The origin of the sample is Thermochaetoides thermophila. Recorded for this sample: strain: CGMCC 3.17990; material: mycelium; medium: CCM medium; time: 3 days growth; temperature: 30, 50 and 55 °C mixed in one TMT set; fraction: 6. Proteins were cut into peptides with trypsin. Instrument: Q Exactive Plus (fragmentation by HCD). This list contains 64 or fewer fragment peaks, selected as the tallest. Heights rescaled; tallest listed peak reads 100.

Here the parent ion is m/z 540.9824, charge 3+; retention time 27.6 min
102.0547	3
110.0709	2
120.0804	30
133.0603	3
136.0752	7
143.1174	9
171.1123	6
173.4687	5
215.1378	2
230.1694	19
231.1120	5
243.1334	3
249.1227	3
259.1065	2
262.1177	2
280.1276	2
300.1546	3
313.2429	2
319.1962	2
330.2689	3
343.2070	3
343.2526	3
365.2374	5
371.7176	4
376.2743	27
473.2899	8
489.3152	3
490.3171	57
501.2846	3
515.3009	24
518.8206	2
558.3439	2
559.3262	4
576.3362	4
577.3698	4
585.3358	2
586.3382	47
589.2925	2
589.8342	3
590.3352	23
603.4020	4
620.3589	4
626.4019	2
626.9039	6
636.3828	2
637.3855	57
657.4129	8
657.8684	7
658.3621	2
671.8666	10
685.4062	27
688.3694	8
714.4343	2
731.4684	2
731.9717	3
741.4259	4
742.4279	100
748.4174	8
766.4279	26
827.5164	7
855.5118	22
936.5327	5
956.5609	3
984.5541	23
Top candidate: [+229.1629]-LGDAVGLEFNK[+229.1629]
Chance of being right: 99%
Modifications: a TMT 6/10/11-plex tag on the N-terminus and a TMT 6/10/11-plex tag on K11; Theoretical neutral mass: 1619.9289 Da; Explained intensity: 78%; Bonds covered: 9 of 10; Observed mass: 1619.925 Da
Peak assignments: b6 = 742.4279, y3 = 637.3855, y2 = 490.3171, b4 = 586.3382, imm F = 120.0804, y1 = 376.2743, b5 = 685.4062, y4 = 766.4279, b3 = 515.3009, b8 = 984.5541, b7 = 855.5118, cleaved tag = 230.1694, AV-CO internal = 143.1174, y2-NH3 = 473.2899, a5 = 657.4129, y4-H2O = 748.4174, a7 = 827.5164, AV internal = 171.1123, y6 = 936.5327, y3-NH3 = 620.3589, a8 = 956.5609, b1 = 343.2526, GLE internal = 300.1546, LE internal = 243.1334, imm E = 102.0547, a4 = 558.3439, LE-CO internal = 215.1378, y3^2 = 319.1962, FN internal = 262.1177, a6 = 714.4343